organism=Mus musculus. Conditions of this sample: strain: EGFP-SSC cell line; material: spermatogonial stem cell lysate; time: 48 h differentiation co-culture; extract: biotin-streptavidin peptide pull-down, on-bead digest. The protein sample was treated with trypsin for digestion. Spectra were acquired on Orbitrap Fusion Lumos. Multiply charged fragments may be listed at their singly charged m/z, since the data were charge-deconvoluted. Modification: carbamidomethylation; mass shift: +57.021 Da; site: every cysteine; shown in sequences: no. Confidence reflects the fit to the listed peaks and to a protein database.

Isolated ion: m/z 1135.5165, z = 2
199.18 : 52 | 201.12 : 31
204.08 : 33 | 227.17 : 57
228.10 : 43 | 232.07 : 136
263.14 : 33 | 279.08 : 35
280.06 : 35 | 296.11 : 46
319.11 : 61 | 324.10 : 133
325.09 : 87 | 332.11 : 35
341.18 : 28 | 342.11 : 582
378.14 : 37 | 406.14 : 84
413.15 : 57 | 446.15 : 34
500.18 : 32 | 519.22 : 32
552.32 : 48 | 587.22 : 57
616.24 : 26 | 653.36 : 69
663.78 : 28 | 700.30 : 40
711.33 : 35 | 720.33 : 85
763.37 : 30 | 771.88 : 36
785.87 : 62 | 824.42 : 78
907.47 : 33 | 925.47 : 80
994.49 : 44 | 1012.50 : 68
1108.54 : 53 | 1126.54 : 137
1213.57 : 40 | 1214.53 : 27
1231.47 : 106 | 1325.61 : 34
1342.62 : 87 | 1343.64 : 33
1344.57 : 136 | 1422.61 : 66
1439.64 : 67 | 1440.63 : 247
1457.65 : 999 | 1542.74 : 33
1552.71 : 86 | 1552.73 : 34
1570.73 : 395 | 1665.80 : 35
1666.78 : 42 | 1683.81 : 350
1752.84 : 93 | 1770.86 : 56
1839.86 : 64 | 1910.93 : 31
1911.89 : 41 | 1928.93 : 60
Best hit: LLTSHTGNTSNSEDILSSACY
ID confidence: confident
Not ruled out: n/a
Modified residues: only the fixed ones
Chemical formula: C93H148N26O38S
Precursor mass error: +0.7 ppm
Backbone bonds with an ion: 15 of 20
Source protein: Plakophilin-1 (Pkp1, P97350)
Species: Mus musculus
Precursor neutral mass: 2269.018 Da
Cleavage: one end was not made by the enzyme
Order taken from the database: T3-H5, G7-N8, C20-Y21
Annotation: 342.11 = y2, 413.15 = y3, 500.18 = y4, 587.22 = y5, 700.30 = y6, 227.17 = b2, 552.32 = b5, 653.36 = b6, 824.42 = b8, 925.47 = b9, 1012.50 = b10, 1126.54 = b11, 1213.57 = b12, 1342.62 = b13, 1457.65 = b14, 1570.73 = b15, 785.87 = b15^2+, 1683.81 = b16, 1770.86 = b17, 1928.93 = b19, 324.10 = y2-H2O, 907.47 = b9-H2O, 994.49 = b10-H2O, 1108.54 = b11-H2O, 1325.61 = b13-NH3, 1439.64 = b14-H2O, 1440.63 = b14-NH3, 720.33 = b14-H2O^2+, 1552.73 = b15-H2O, 1665.80 = b16-H2O, 1666.78 = b16-NH3, 1752.84 = b17-H2O, 1839.86 = b18-H2O, 1910.93 = b19-H2O, 1911.89 = b19-NH3, 199.18 = a2, 1542.74 = a15, 201.12 = internal-LS, 204.08 = internal-AC-CO, 232.07 = internal-AC, 319.11 = internal-SAC, 332.11 = internal-SED, 406.14 = internal-SSAC, 446.15 = internal-NSED